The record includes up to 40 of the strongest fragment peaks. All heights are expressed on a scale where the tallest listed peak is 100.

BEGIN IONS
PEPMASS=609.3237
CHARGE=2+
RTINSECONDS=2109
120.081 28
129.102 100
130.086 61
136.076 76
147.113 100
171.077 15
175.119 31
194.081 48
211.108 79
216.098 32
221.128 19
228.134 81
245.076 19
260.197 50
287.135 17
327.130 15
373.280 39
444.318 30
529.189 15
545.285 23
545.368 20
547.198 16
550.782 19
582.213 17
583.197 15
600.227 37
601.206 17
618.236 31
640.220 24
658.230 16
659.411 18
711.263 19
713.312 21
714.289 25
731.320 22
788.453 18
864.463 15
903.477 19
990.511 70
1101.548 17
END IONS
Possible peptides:
- VQSDENTALIK (99%)
Calculated monoisotopic mass: 1216.6299 Da
Taxon: Treponema denticola
Fragment matches: 147.113: y1+ +K | 260.197: y2+ +I | 373.280: y3+ +L | 444.318: y4+ +A | 545.368: y5+ +T | 659.411: y6+ +N | 788.453: y7+ +E | 903.477: y8+ +D | 990.511: y9+ +S | 228.134: b2+ +VQ | 129.102: y1-H2O+ | 130.086: y1-NH3+ | 1101.548: y10-NH3+ | 550.782: y10-H2O++ | 211.108: b2-NH3+ | 216.098: QS internal | 245.076: DE internal | 287.135: NTA internal

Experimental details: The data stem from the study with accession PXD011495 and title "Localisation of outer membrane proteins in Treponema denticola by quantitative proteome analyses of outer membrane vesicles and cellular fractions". Taxonomy: Treponema denticola ATCC 35405. Sample conditions: strain: ATCC 35405. The proteins were cleaved with trypsin. Run on Q Exactive.